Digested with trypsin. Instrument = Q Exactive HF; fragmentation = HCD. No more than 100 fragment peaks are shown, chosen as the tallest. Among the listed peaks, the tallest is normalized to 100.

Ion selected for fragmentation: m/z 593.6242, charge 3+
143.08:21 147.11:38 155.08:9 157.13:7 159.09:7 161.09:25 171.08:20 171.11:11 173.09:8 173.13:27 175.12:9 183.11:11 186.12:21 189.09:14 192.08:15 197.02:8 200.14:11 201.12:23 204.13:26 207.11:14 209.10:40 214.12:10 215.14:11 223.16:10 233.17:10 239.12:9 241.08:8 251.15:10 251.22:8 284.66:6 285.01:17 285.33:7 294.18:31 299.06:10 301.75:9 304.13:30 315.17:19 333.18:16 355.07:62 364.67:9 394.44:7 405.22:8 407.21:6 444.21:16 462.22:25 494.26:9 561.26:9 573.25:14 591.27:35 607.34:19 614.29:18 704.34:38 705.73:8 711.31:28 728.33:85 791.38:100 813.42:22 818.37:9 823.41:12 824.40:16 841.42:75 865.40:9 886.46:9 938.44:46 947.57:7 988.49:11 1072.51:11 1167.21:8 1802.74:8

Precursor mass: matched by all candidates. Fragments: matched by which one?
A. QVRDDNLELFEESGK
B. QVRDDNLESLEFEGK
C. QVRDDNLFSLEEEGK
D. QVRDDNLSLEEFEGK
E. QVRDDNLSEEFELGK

Option: C; peptide: QVRDDNLFSLEEEGK. Matched ions (b and y): 7 for A, 8 for B, 13 for C, 8 for D and 7 for E.

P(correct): 0.99
Fragment matches:
ion	m/z
y1	147.11
y2	204.13
y3	333.18
y4	462.22
y5	591.27
y6	704.34
y7	791.38
y8	938.44
b5	614.29
b6	728.33
b6^2	364.67
b7	841.42
b8	988.49
y2-H2O	186.12
y3-H2O	315.17
y4-H2O	444.21
y5-H2O	573.25
b6-NH3	711.31
b7-H2O	823.41
b7-NH3	824.40
a2	200.14
int SL-CO	173.13
int SL-H2O	183.11
int SL	201.12